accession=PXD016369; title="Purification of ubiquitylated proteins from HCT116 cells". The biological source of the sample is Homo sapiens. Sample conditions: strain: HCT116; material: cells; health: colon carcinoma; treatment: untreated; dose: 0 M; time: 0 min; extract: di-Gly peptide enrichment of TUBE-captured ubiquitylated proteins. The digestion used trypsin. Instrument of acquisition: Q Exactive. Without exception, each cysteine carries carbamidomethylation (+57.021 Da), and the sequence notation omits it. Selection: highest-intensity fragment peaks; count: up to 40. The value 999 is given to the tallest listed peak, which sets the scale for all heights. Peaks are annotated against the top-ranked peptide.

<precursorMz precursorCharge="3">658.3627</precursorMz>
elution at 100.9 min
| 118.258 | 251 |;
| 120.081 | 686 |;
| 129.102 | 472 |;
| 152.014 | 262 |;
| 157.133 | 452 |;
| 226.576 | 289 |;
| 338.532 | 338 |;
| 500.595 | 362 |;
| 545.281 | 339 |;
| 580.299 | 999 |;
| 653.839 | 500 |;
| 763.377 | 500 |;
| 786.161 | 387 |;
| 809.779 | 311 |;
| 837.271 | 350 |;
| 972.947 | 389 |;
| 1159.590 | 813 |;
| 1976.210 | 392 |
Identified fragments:
- 545.281: y4
- 763.377: y6
- 1159.590: y9
- 580.299: y9^2
- 653.839: y10^2
- 157.133: a2
- 120.081: immonium F
Proposed peptide: ALQQLLFPGK[+114.0429]AFSWPR (90%)
Theoretical neutral mass: 1972.0683 Da; Error: -1.0 ppm; Matched intensity: 53%; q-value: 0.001; From protein: Sodium-coupled neutral amino acid transporter 5 (SLC38A5, Q8WUX1); Position in protein: 360-375; Organism: Homo sapiens; Measured neutral mass: 1972.066 Da; Order not fixed by the main ion series: A1-L6, P8-K10, A11-F12, S13-R16